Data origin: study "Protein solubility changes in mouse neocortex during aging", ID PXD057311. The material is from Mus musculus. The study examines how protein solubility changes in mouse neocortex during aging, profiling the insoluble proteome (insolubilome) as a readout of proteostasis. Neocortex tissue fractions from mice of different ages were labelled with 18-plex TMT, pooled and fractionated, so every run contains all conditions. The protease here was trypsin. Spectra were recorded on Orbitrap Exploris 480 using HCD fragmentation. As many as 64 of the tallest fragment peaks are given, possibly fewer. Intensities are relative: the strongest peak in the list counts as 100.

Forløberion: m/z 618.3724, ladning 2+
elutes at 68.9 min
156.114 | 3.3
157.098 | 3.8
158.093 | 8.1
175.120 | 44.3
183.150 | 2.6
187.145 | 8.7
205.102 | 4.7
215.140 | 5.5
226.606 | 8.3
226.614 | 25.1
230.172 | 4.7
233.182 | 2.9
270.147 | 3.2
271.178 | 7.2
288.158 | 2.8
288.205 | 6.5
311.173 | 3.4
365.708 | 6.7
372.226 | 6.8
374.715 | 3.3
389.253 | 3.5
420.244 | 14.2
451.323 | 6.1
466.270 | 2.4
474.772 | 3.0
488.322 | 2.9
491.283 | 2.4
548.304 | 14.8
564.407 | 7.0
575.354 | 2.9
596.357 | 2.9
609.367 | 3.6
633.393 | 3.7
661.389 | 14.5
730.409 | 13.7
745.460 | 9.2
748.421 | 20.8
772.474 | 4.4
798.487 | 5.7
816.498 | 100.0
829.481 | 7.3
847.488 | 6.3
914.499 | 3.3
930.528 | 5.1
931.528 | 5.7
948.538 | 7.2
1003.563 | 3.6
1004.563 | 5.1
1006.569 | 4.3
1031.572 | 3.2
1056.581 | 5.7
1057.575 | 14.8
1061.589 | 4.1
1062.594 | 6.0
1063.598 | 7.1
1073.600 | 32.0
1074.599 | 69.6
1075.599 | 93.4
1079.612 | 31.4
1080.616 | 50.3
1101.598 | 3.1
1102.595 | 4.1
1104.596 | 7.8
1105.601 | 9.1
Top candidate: (+304.21)-DAGLSVTLR - 0.99
PTMs: a TMTpro tag on the N-terminus; Share of listed intensity explained: 41%; Cleavages seen: 8 of 8; Precursor neutral mass: 1234.730 Da; Order taken from the database: none
Peak labels: 816.498 (y8) | 175.120 (y1) | 748.421 (b5) | 548.304 (b3) | 661.389 (b4) | 420.244 (b1) | 730.409 (b5-H2O) | 745.460 (y7) | 158.093 (y1-NH3) | 829.481 (b6-H2O) | 948.538 (b7) | 271.178 (y2-NH3) | 372.226 (y3-NH3) | 288.205 (y2) | 847.488 (b6) | 931.528 (b7-H2O M+1) | 798.487 (y8-H2O) | 930.528 (b7-H2O) | 633.393 (a4) | 609.367 (parent-H2O++) | 389.253 (y3) | 270.147 (int. SVT-H2O) | 575.354 (y5) | 488.322 (y4) | 288.158 (int. SVT) | 491.283 (b2)